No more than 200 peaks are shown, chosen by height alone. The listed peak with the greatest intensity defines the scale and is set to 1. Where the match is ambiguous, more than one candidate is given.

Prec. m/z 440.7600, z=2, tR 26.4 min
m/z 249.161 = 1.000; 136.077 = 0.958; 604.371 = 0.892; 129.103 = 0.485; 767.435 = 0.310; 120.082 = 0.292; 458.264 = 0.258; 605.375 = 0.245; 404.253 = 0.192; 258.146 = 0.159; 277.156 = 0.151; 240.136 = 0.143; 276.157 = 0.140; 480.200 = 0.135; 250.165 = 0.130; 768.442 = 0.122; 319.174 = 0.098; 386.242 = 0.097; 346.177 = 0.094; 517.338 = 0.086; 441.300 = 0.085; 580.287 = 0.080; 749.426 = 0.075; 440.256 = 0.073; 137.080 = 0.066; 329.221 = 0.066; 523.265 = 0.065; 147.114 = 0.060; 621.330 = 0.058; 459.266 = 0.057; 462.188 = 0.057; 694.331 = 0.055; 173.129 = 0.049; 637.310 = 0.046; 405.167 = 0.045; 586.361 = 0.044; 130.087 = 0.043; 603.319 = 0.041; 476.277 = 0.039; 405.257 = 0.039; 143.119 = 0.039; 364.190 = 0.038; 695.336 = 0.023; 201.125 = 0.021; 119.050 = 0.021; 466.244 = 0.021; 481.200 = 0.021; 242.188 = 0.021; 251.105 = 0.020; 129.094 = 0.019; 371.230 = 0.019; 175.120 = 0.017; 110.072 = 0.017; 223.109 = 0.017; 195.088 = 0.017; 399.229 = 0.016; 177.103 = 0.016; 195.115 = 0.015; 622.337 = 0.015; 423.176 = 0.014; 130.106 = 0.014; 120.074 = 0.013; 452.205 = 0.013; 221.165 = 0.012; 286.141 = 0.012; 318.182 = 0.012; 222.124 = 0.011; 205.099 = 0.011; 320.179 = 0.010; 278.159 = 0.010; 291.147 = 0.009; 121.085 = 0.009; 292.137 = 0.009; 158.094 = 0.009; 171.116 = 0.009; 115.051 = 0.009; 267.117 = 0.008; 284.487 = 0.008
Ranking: {"LYSIKEK": "good, 90%"}
Modified residues: none
Theoretical neutral mass: 879.5066 Da
Error: -1.3 ppm
Backbone bonds with an ion: 6 of 6
Observed mass: 879.505 Da
Fragment matches:
129.103: y1-H2O+
130.087: y1-NH3+
130.106: y1-H2O+ isotope
136.077: immonium Y
137.080: immonium Y isotope
147.114: y1+
173.129: internal-SI-CO
201.125: internal-SI
223.109: internal-YS-CO
242.188: internal-IK
249.161: a2+
250.165: a2+ isotope
251.105: internal-YS
258.146: y2-H2O+
276.157: y2+
277.156: b2+
278.159: b2+ isotope
329.221: internal-SIK
346.177: b3-H2O+
364.190: b3+
371.230: internal-IKE
386.242: y3-H2O+
404.253: y3+
405.257: y3+ isotope
458.264: internal-SIKE
459.266: internal-SIKE isotope
517.338: y4+
586.361: y5-H2O+
604.371: y5+
605.375: y5+ isotope
749.426: y6-H2O+
767.435: y6+
768.442: y6+ isotope

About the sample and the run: The origin of the sample is Homo sapiens. Fragmentation by HCD.